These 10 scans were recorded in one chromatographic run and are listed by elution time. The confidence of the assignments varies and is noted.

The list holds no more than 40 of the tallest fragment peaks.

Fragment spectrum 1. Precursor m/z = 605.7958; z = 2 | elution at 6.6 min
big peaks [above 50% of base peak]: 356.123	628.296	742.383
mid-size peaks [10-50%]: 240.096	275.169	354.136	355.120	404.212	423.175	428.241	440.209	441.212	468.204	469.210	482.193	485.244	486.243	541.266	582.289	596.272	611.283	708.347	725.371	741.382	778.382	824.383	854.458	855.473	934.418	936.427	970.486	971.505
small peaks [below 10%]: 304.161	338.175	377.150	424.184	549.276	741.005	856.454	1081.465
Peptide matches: unidentified

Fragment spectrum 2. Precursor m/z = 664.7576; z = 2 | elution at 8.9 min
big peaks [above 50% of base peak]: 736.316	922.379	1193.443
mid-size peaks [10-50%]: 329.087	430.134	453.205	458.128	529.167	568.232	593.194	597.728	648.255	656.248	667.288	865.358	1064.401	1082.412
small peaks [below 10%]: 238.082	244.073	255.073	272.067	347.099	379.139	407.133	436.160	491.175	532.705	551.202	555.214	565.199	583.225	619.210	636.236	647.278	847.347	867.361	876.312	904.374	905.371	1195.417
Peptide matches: {"YT(-18.01)C(+57.02)GEAPDYDR": "90%"}
Peaks accounted for:
453.205	y3 +YDR
568.232	y4 +D
736.316	y6 +AP
865.358	y7 +E
922.379	y8 +G
1082.412	y9 +C(+57.02)
583.225	y10++ +T(-18.01)
407.133	b3 +YT(-18.01)C(+57.02)
593.194	b5 +GE
876.312	b8 +APD
551.202	y4-NH3
647.278	y5-H2O
648.255	y5-NH3
847.347	y7-H2O
904.374	y8-H2O
1064.401	y9-H2O
532.705	y9-H2O++
379.139	a3
565.199	a5
656.248	prec-NH3++
244.073	T(-18.01)C(+57.02) internal
329.087	C(+57.02)GE-H2O internal
347.099	C(+57.02)GE internal
430.134	T(-18.01)C(+57.02)GE internal
491.175	PDYD internal
905.371	y8-H2O M+1

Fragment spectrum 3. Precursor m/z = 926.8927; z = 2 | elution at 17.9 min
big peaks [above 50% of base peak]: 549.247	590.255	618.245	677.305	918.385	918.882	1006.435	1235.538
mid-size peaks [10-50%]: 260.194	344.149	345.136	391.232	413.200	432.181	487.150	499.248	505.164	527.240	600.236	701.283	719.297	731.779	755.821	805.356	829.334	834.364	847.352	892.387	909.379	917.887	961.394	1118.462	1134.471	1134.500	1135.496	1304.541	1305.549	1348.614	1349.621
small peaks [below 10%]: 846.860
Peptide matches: not identified

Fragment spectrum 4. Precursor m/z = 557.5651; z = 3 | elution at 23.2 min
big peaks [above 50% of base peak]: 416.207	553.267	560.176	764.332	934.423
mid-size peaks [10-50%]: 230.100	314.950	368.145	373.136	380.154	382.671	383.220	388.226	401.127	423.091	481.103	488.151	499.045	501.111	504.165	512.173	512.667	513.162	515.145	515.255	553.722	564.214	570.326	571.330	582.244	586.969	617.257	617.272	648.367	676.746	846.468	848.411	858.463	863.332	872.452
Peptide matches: not identified

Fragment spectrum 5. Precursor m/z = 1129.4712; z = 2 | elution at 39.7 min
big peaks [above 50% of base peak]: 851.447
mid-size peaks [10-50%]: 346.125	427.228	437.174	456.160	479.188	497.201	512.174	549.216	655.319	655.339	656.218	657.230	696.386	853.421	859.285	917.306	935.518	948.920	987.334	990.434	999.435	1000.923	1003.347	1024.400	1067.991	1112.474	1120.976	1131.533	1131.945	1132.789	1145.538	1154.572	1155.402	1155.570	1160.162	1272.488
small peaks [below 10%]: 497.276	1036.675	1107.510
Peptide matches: {"METYC(+57.02)SSGSTDTSPVIDAVTH": "90%"}
Peaks accounted for:
427.228	y4
655.339	y6 +ID
851.447	y8 +PV
1154.572	y11 +DTS
948.920	y18++
999.435	y19++ +T
859.285	b7
1003.347	b9 +GS
990.434	y19-H2O++
1120.976	prec-NH3++

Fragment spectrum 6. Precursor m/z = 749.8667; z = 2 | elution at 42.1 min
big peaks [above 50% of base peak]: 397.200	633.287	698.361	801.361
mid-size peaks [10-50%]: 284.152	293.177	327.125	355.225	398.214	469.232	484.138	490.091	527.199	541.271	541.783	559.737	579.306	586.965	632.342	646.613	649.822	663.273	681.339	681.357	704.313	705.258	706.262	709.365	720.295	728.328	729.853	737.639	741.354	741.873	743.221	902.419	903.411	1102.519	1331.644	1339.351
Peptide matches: {"PALDSLTPANEDQK": "90%"}
Peaks accounted for:
633.287	y5
704.313	y6 +A
801.361	y7 +P
902.419	y8 +T
1102.519	y10 +SL
397.200	b4
698.361	b7 +SLT
579.306	b6-H2O
741.354	prec-NH3++
527.199	PANED internal

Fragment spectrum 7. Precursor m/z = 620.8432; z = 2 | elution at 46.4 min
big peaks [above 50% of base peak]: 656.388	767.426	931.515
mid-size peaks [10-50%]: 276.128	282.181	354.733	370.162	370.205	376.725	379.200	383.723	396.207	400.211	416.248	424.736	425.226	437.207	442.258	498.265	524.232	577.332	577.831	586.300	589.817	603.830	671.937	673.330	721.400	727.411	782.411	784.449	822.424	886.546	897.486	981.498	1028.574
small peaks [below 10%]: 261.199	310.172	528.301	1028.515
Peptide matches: {"N(-17.03)VIFQPVAELK": "40%"}
Peaks accounted for:
656.388	y6
784.449	y7 +Q
931.515	y8 +F
310.172	b3 +N(-17.03)VI
981.498	b9
442.258	y4-H2O
767.426	y7-NH3
383.723	y7-H2O++
282.181	a3

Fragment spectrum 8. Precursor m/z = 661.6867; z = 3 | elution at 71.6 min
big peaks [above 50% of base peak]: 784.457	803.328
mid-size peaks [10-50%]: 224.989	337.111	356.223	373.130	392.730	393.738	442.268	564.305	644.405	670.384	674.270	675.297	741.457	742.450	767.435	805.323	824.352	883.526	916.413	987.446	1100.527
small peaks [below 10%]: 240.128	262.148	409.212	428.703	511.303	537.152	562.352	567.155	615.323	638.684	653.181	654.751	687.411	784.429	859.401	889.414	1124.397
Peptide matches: {"ALPFWNEEIVPQIK(+43.01)AGK": "30%", "ALPFWNEEIVPQIKAGK(+43.01)": "10%"}
The doubt is over which residue is modified.
Peaks accounted for for the first candidate:
687.411	y6
784.457	y7 +P
392.730	y7++
883.526	y8 +V
442.268	y8++
615.323	b5
987.446	b8 +NEE
1100.527	b9 +I
670.384	y6-NH3
767.435	y7-NH3
356.223	IK(+43.01)A internal
373.130	NEE internal
803.328	PFWNEE internal

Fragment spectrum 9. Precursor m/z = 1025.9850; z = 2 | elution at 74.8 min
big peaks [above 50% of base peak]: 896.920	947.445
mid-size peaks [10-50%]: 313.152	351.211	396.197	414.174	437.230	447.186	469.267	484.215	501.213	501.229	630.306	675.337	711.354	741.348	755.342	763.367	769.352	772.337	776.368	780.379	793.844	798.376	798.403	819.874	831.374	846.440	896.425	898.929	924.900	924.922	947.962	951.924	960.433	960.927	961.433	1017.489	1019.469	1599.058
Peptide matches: {"ASTPGSPLSPTEYEHFFAL": "85%"}
Peaks accounted for:
763.367	y6
896.425	y16++
501.229	b6
711.354	b8 +PL
798.403	b9 +S
924.922	b17++
960.433	b18++ +A
780.379	b9-H2O
1017.489	prec-NH3++
414.174	EHF internal
960.927	b18++ M+1
961.433	b18++ M+2

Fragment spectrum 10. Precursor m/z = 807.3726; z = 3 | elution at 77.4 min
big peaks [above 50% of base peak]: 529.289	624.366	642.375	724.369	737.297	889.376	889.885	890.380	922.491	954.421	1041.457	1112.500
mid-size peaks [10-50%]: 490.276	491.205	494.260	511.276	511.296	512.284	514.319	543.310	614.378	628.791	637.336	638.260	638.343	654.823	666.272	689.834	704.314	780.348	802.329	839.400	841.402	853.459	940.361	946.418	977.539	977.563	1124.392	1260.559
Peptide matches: no peptide assigned

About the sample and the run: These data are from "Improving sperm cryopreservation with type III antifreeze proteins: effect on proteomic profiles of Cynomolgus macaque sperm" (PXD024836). The sample: organism: Macaca fascicularis; material: sperm. Proteins were subjected to digestion with trypsin. The mass spectrometer used for acquisition was timsTOF Pro.